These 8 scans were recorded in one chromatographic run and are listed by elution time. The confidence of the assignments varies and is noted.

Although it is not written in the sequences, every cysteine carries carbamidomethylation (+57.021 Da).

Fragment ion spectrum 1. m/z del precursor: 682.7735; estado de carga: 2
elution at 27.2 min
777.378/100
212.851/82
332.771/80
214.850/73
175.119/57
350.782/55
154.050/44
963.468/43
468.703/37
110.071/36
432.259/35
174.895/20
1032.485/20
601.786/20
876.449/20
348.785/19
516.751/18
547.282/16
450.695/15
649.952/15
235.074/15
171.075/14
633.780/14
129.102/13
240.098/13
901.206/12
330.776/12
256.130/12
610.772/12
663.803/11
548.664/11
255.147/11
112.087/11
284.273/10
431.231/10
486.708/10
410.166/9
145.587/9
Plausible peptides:
- SM[Oxidation]S[Phospho]SVTEDKER (prob. 0.95)
Peak assignments: [(112.087, "immonium R-NH3"), (171.075, "b2-CH4SO"), (175.119, "y1"), (235.074, "b2"), (432.259, "y3"), (516.751, "y9-H3PO4 2+"), (547.282, "y4"), (633.780, "p-H3PO4 2+"), (777.378, "y6"), (876.449, "y7"), (963.468, "y8"), (1032.485, "y9-H3PO4")]

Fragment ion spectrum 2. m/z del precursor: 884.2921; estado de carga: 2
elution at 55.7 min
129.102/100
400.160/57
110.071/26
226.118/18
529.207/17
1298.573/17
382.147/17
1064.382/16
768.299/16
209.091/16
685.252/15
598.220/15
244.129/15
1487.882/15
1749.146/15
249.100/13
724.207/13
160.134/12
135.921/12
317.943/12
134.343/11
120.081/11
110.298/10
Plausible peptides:
- FDHESS[Phospho]PGTDEDKS[Phospho]G (prob. 0.25)
- FDHESS[Phospho]PGT[Phospho]DEDKSG (prob. 0.15)
- FDHES[Phospho]SPGTDEDKS[Phospho]G (prob. 0.10)
- FDHES[Phospho]SPGT[Phospho]DEDKSG (prob. 0.05)
The doubt is over which residue is modified.
Peak assignments (top candidate): [(110.071, "immonium H"), (120.081, "immonium F"), (382.147, "b3-H2O"), (400.160, "b3"), (529.207, "b4"), (598.220, "b5-H2O"), (685.252, "b6-H3PO4")]

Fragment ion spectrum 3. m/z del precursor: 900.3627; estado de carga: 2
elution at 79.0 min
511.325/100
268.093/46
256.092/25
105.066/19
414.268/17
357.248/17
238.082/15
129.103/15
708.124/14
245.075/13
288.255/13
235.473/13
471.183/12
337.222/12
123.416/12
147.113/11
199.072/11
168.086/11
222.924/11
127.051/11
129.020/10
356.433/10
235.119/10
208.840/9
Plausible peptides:
- SQSGEDES[Phospho]M[Oxidation]NQPGPIK (prob. 0.35)
- SQS[Phospho]GEDESM[Oxidation]NQPGPIK (prob. 0.35)
- S[Phospho]QSGEDESM[Oxidation]NQPGPIK (prob. 0.20)
The doubt is over which residue is modified.
Peak assignments (top candidate): [(129.103, "y1-H2O"), (147.113, "y1"), (199.072, "b2-NH3"), (357.248, "y3"), (414.268, "y4"), (471.183, "b5-H2O"), (511.325, "y5")]

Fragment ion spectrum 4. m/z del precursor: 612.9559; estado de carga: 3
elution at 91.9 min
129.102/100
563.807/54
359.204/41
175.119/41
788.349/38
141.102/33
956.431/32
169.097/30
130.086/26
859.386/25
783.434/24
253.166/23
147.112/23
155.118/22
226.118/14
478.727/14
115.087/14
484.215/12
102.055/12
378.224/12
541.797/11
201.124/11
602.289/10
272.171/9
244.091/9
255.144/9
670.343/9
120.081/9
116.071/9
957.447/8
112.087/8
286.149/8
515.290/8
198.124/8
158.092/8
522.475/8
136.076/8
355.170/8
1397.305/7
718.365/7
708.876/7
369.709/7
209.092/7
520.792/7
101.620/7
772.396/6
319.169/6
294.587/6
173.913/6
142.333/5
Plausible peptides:
- KLSSANS[Phospho]LPAGEQDSPR (prob. 0.45)
- KLSS[Phospho]ANSLPAGEQDSPR (prob. 0.30)
- KLS[Phospho]SANSLPAGEQDSPR (prob. 0.25)
The doubt is over which residue is modified.
Peak assignments (top candidate): [(102.055, "immonium E"), (112.087, "immonium R-NH3"), (158.092, "y1-NH3"), (175.119, "y1"), (226.118, "int. PAG"), (255.144, "y2-NH3"), (272.171, "y2"), (359.204, "y3"), (478.727, "y9 2+"), (602.289, "y5"), (670.343, "b7-H3PO4"), (783.434, "b8-H3PO4"), (788.349, "y7"), (859.386, "y8"), (956.431, "y9")]

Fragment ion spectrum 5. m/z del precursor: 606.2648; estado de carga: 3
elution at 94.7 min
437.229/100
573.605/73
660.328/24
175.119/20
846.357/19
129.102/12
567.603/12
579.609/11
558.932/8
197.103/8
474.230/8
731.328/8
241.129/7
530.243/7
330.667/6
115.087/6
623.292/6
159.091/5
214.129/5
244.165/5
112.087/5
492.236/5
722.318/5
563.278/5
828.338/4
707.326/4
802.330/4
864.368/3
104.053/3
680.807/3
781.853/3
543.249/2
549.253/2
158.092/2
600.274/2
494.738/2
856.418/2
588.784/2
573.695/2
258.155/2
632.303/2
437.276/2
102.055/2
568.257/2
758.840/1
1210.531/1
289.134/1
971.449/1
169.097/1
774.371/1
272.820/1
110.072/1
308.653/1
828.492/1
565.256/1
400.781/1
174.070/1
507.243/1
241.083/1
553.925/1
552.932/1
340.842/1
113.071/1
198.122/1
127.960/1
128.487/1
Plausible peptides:
- TRTDS[Phospho]TSDGRPAWMR (prob. 0.95)
Peak assignments: [(104.053, "immonium M"), (112.087, "immonium R-NH3"), (158.092, "y1-NH3"), (159.091, "immonium W"), (169.097, "int. PA"), (175.119, "y1"), (214.129, "int. GR"), (241.129, "b2-NH3"), (258.155, "b2"), (289.134, "y2-NH3"), (330.667, "y5 2+"), (437.229, "y7 2+"), (474.230, "b4"), (492.236, "y3"), (494.738, "y8 2+"), (530.243, "b10-H3PO4 2+"), (543.249, "b5-H3PO4"), (563.278, "y4"), (573.605, "p-H3PO4 3+"), (588.784, "y10 2+"), (623.292, "y11-H3PO4 2+"), (660.328, "y5"), (680.807, "y12-H3PO4 2+"), (707.326, "b13-H3PO4 2+"), (731.328, "b7-H3PO4"), (846.357, "b8-H3PO4"), (856.418, "y7-NH3"), (971.449, "y8-NH3")]

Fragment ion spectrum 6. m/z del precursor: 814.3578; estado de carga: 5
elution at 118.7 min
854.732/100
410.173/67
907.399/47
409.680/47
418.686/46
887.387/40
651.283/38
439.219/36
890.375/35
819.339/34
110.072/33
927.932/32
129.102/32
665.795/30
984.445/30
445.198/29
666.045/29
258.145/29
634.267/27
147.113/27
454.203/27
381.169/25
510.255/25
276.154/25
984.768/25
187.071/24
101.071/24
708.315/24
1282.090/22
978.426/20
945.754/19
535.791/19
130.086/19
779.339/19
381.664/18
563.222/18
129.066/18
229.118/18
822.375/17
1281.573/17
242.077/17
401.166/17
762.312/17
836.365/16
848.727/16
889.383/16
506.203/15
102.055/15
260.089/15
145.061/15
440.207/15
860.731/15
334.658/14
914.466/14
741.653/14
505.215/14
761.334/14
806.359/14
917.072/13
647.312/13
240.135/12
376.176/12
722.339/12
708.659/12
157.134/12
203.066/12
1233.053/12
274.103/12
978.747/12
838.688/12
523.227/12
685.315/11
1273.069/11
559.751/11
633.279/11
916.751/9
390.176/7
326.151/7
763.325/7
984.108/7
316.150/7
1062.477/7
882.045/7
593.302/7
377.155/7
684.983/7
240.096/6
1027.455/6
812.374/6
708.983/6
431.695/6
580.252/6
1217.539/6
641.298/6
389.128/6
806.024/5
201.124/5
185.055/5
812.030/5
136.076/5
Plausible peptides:
- QQHEGAQGALDSGEPPQCRS[Phospho]PEGEQEDRPGLHAYEK (prob. 0.90)
- QQHEGAQGALDS[Phospho]GEPPQCRSPEGEQEDRPGLHAYEK (prob. 0.05)
The doubt is over which residue is modified.
Peak assignments (top candidate): [(101.071, "a1"), (102.055, "immonium E"), (110.072, "immonium H"), (129.066, "int. GA"), (129.102, "y1-H2O"), (130.086, "y1-NH3"), (136.076, "immonium Y"), (145.061, "int. SG"), (147.113, "y1"), (185.055, "int. DS-H2O"), (187.071, "int. EG"), (201.124, "int. LD-CO"), (203.066, "int. DS"), (229.118, "int. LD"), (240.096, "b2-NH3"), (242.077, "int. DSG-H2O"), (258.145, "y2-H2O"), (260.089, "int. DSG"), (274.103, "int. SGE"), (276.154, "y2"), (316.150, "int. LDS"), (326.151, "b6 2+"), (376.176, "b3-H2O"), (377.155, "b3-NH3"), (381.169, "b7-H2O 2+"), (381.664, "b7-NH3 2+"), (389.128, "int. DSGE"), (390.176, "b7 2+"), (409.680, "b8-H2O 2+"), (410.173, "b8-NH3 2+"), (418.686, "b8 2+"), (439.219, "y3"), (445.198, "b9-H2O 2+"), (454.203, "b9 2+"), (505.215, "b4-H2O"), (506.203, "b4-NH3"), (510.255, "y4"), (523.227, "b4"), (535.791, "y9 2+"), (559.751, "b11-NH3 2+"), (563.222, "b5-NH3"), (580.252, "b5"), (593.302, "y10 2+"), (633.279, "b6-H2O"), (634.267, "b6-NH3"), (647.312, "y5"), (651.283, "b6"), (761.334, "b7-H2O"), (762.312, "b7-NH3"), (779.339, "b7"), (819.339, "b8-NH3"), (836.365, "b8"), (887.387, "y22 3+"), (889.383, "b9-H2O"), (890.375, "b9-NH3"), (907.399, "b9"), (914.466, "y8"), (927.932, "y16 2+"), (978.426, "y25 3+"), (1233.053, "y21-H3PO4 2+"), (1281.573, "y22-H3PO4 2+")]

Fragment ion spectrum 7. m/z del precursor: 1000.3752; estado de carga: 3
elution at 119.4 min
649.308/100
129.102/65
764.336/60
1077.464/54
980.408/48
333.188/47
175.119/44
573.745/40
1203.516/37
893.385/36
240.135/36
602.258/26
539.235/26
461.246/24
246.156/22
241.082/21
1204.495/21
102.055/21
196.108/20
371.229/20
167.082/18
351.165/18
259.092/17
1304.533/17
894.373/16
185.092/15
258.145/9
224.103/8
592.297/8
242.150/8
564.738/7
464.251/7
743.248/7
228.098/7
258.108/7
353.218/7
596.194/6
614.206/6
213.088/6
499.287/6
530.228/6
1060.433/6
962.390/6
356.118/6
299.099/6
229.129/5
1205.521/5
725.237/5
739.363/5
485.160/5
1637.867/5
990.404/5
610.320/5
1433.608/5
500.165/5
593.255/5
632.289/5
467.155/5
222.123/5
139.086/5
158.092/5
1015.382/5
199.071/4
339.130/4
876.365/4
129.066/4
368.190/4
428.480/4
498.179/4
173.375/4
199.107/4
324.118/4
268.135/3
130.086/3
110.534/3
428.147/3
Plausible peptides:
- EKLQEEGGGS[Phospho]DEEETGS[Phospho]PSEDGMQSAR (prob. 0.98)
Peak assignments: [(102.055, "a1"), (158.092, "y1-NH3"), (167.082, "int. PS-H2O"), (175.119, "y1"), (185.092, "int. PS"), (222.123, "y4-H2O 2+"), (229.129, "y2-NH3"), (240.135, "b2-H2O"), (241.082, "int. EE-H2O"), (242.150, "int. LQ"), (246.156, "y2"), (258.108, "int. QE"), (258.145, "b2"), (259.092, "int. EE"), (333.188, "y3"), (353.218, "b3-H2O"), (371.229, "b3"), (461.246, "y4"), (499.287, "b4"), (530.228, "y10-H2O 2+"), (539.235, "y10 2+"), (573.745, "y11-H3PO4 2+"), (602.258, "y12-H3PO4 2+"), (610.320, "b5-H2O"), (649.308, "y6"), (739.363, "b6-H2O"), (764.336, "y7"), (893.385, "y8"), (980.408, "y9"), (1060.433, "y10-NH3"), (1077.464, "y10"), (1203.516, "y12-H3PO4"), (1433.608, "y14-H3PO4")]

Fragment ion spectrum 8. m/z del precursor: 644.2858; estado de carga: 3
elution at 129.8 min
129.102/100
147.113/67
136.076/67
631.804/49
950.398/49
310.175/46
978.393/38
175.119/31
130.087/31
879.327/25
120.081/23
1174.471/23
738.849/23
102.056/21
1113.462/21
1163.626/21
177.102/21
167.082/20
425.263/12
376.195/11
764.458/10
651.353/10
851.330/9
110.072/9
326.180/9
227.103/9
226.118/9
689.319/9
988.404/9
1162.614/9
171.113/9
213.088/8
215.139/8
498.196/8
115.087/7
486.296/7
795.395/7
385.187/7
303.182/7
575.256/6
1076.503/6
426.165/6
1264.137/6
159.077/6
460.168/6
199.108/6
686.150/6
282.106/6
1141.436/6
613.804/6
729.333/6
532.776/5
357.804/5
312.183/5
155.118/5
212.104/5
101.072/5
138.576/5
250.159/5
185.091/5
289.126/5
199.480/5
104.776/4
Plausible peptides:
- S[Phospho]SSLVDIREEETEGGSR (prob. 0.40)
- SS[Phospho]SLVDIREEETEGGSR (prob. 0.25)
- SSS[Phospho]LVDIREEETEGGSR (prob. 0.20)
The doubt is over which residue is modified.
Peak assignments (top candidate): [(102.056, "immonium E"), (175.119, "y1"), (376.195, "y4"), (575.256, "y10 2+"), (631.804, "y11 2+"), (689.319, "y12 2+"), (738.849, "y13 2+"), (795.395, "y14 2+")]

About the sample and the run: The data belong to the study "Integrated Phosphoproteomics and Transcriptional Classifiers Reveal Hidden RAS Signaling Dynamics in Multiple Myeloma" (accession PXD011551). Sampled organism(s): Homo sapiens. The sample: health: multiple myeloma; strain: MM.1S; extract: phosphopeptide enrichment (Fe3+-IMAC). The sample was digested using trypsin. Run on Q Exactive Plus, fragmented with HCD.